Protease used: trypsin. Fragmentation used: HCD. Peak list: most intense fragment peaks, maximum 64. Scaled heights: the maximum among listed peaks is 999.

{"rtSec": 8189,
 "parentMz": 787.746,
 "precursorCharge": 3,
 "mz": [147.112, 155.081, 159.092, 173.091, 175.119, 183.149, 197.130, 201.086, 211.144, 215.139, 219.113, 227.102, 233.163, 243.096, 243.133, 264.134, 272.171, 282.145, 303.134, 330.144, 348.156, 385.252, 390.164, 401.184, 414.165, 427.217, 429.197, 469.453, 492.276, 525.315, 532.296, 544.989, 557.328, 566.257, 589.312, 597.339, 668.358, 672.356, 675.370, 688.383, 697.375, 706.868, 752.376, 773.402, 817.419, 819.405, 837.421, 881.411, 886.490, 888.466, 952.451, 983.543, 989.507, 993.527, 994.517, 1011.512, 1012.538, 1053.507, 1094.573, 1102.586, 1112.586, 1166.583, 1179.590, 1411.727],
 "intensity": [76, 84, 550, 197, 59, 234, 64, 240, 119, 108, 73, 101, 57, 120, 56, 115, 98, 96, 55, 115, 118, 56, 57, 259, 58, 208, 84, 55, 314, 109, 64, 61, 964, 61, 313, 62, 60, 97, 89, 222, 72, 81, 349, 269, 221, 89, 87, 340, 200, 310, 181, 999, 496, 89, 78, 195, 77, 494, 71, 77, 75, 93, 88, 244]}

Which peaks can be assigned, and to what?
- y1 +K, 147.112
- y5, 557.328
- y6 +D, 672.356
- y7 +T, 773.402
- y8 +L, 886.490
- y9 +P, 983.543
- y9^2, 492.276
- y10 +E, 1112.586
- y13 +PTT, 1411.727
- b2 +EA, 201.086
- b3 +F, 348.156
- b5 +AF, 566.257
- b8 +LTG, 837.421
- y10-18, 1094.573
- y13-18^2, 697.375
- b3-18, 330.144
- b4-18, 401.184
- b8-18, 819.405
- a2, 173.091
- internal-LP-28, 183.149
- internal-LT-18, 197.130
- internal-LP, 211.144
- internal-LT, 215.139
- internal-AF, 219.113
- internal-EP, 227.102
- internal-EL, 243.133
- internal-PLTD, 427.217
- internal-PTTE, 429.197

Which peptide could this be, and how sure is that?
EAFAFLTGLPTTEPLTDPELAK - confident, 99%
Probably co-isolated: APSWLLGTGAGWITAEYGM[+15.9949]LPR (3+), giving y1 175.119, y2 272.171, y5 589.312, y6 752.376, y8 952.451, y9 1053.507, y10 1166.583